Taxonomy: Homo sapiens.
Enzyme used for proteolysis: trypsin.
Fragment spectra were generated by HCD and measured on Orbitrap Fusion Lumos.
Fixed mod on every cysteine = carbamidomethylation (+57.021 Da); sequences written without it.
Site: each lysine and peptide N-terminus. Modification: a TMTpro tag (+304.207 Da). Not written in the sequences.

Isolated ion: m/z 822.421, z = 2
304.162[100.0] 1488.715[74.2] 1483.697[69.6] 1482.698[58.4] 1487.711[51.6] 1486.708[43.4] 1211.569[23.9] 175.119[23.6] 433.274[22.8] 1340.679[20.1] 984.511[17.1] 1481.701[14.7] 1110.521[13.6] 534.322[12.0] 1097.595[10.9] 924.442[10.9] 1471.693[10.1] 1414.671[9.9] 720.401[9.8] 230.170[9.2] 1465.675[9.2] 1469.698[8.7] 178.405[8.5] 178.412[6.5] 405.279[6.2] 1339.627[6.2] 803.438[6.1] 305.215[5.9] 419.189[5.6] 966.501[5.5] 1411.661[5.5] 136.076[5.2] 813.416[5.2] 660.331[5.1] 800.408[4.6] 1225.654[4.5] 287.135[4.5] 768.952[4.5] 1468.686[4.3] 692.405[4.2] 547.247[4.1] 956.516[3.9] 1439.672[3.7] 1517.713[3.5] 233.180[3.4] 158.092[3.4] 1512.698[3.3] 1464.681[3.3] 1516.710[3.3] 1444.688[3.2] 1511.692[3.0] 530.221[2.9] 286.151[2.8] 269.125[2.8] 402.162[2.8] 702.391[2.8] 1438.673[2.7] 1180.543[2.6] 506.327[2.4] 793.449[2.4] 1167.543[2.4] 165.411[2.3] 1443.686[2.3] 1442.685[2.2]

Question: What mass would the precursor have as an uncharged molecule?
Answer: 1642.827 Da; that is (m/z − 1.00728) times 2.

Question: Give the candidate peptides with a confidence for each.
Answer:
- QTWTYLQDER [very strong]

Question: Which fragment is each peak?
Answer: 304.162 [y2] | 1211.569 [y9] | 175.119 [y1] | 433.274 [b1] | 1340.679 [b8] | 984.511 [b5] | 1110.521 [y8] | 534.322 [b2] | 1097.595 [b6] | 924.442 [y7] | 720.401 [b3] | 405.279 [a1] | 803.438 [b4-H2O] | 305.215 [cleaved tag] | 419.189 [y3] | 966.501 [b5-H2O] | 136.076 [imm Y] | 813.416 [parent-H2O++] | 660.331 [y5] | 1225.654 [b7] | 287.135 [y2-NH3] | 692.405 [a3] | 547.247 [y4] | 956.516 [a5] | 158.092 [y1-NH3] | 530.221 [y4-NH3] | 286.151 [y2-H2O] | 402.162 [y3-NH3] | 702.391 [b3-H2O] | 506.327 [a2]